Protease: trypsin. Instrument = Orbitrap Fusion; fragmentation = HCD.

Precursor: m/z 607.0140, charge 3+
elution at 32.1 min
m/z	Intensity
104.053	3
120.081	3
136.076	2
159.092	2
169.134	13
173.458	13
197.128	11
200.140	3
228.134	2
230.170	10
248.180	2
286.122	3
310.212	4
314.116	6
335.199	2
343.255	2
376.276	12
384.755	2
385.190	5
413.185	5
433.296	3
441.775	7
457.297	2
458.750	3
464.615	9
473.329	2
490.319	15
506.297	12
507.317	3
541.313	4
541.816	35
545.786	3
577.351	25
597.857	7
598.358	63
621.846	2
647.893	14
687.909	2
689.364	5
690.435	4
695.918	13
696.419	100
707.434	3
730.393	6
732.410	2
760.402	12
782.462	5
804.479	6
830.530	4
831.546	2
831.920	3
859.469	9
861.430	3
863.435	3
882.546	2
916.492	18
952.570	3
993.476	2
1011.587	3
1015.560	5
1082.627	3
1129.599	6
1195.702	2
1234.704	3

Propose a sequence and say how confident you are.
[TMT6plex]-LWC[Carbamidomethyl]AVGVNLSGGK[TMT6plex]
Est. probability: 0.99

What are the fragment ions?
y4+ = 577.351, b6+ = 916.492, y3+ = 490.319, b4+ = 760.402, y1+ = 376.276, tag ion = 230.170, b5+ = 859.469, b8+ = 1129.599, y6+ = 804.479, b7+ = 1015.560, b3+ = 689.364, y5+ = 690.435, y2+ = 433.296, a4+ = 732.410, b1+ = 343.255, immonium W = 159.092, internal-AVG = 228.134

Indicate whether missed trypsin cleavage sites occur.
None.

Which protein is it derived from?
C-Jun-amino-terminal kinase-interacting protein 4 (SPAG9, O60271), residues 687 to 699.